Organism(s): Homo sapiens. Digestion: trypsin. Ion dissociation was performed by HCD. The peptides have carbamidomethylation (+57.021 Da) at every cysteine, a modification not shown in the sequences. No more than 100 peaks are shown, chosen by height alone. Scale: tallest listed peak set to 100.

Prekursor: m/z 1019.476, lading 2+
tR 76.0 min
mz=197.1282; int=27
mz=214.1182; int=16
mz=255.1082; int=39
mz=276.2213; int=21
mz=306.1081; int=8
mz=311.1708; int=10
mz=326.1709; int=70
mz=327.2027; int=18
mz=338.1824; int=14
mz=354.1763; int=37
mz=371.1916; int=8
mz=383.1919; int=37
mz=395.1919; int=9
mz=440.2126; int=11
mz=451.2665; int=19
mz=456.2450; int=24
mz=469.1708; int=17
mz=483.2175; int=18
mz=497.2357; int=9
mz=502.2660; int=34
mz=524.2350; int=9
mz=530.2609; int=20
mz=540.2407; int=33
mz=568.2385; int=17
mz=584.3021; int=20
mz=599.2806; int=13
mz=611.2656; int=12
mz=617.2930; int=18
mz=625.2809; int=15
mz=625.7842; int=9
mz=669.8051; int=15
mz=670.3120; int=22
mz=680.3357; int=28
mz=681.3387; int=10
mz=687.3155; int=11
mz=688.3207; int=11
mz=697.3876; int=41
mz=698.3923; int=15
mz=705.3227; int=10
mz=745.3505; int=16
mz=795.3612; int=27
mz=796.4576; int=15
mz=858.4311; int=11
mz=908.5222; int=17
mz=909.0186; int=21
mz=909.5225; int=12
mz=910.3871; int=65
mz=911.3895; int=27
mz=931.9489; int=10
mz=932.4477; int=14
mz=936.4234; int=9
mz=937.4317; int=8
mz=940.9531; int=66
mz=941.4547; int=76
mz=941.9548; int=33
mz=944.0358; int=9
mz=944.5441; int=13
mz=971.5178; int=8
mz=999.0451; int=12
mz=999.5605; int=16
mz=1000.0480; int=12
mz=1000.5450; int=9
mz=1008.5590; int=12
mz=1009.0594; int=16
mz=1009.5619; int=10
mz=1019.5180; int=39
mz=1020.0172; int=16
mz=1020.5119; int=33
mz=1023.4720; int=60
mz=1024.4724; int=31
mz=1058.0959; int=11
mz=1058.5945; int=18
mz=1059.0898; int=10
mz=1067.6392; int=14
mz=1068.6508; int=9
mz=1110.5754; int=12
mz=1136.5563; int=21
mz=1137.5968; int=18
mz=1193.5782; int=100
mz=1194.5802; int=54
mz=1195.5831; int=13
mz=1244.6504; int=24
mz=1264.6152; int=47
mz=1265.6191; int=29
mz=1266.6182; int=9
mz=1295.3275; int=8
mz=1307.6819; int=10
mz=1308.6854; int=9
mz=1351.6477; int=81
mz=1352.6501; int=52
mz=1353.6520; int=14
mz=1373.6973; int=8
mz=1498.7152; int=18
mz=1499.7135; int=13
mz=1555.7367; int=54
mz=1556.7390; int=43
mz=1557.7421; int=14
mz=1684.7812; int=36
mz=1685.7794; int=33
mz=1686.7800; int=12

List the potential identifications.
(carb)-NPVEGFSAGLIDDNDLYR
Chance of being right: 99%

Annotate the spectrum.
338.1824 = y2 +YR; 451.2665 = y3 +L; 680.3357 = y5 +ND; 795.3612 = y6 +D; 910.3871 = y7 +D; 1023.4720 = y8 +I; 1136.5563 = y9 +L; 1193.5782 = y10 +G; 1264.6152 = y11 +A; 1351.6477 = y12 +S; 1498.7152 = y13 +F; 1555.7367 = y14 +G; 1684.7812 = y15 +E; 940.9531 = y17++ +PV; 255.1082 = b2 +(carb)-NP; 354.1763 = b3 +V; 483.2175 = b4 +E; 540.2407 = b5 +G; 687.3155 = b6 +F; 931.9489 = y17-H2O++; 932.4477 = y17-NH3++; 197.1282 = internal-PV; 326.1709 = internal-PVE; 383.1919 = internal-PVEG; 530.2609 = internal-PVEGF; 617.2930 = internal-PVEGFS; 681.3387 = y5 isotope; 911.3895 = y7 isotope; 941.4547 = y17++ isotope; 941.9548 = y17++ 2nd isotope; 1024.4724 = y8 isotope; 1194.5802 = y10 isotope; 1195.5831 = y10 2nd isotope; 1265.6191 = y11 isotope; 1266.6182 = y11 2nd isotope; 1352.6501 = y12 isotope; 1353.6520 = y12 2nd isotope; 1499.7135 = y13 isotope; 1556.7390 = y14 isotope; 1557.7421 = y14 2nd isotope; 1685.7794 = y15 isotope; 1686.7800 = y15 2nd isotope